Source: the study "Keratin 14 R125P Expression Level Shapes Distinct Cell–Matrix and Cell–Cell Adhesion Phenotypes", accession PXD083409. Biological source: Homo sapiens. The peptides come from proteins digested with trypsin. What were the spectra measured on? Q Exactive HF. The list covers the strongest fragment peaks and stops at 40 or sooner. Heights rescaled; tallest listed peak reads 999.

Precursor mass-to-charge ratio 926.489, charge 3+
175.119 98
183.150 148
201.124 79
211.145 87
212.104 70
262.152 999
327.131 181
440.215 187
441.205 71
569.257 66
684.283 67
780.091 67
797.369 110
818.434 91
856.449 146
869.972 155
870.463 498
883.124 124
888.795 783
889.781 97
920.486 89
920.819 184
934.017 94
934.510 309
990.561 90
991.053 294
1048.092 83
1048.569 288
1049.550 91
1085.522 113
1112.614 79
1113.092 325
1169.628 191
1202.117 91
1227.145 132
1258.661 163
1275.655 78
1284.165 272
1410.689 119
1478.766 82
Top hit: LPNDLEDLKGYTSLSLFLQRPN[Deamidated]SR
Certainty: 90%
Modifications: deamidation on N22; Formula: C123H197N33O40; Monoisotopic mass: 2776.4396 Da; Share of listed intensity explained: 81%; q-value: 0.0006; From protein: Laminin subunit alpha-3 (LAMA3, Q16787); Species: Homo sapiens; Neutral mass: 2776.445 Da; Residues whose order the peaks leave open: G10-N22
Assignments: y1+ +R 175.119 | y2+ +S 262.152 | y15++ 870.463 | y16++ +K 934.510 | y17++ +L 991.053 | y18++ +D 1048.569 | y19++ +E 1113.092 | y20++ +L 1169.628 | y21++ +D 1227.145 | y21+++ 818.434 | y22++ +N 1284.165 | y22+++ 856.449 | y23+++ +P 888.795 | b2+ +LP 211.145 | b4+ +ND 440.215 | b7+ +LED 797.369 | b22++ 1258.661 | y22-NH3++ 1275.655 | a2+ 183.150 | parent-H2O+++ 920.486 | parent-NH3+++ 920.819 | int SL 201.124 | int PN 212.104 | int PND 327.131 | int PNDLE 569.257 | int PNDLED 684.283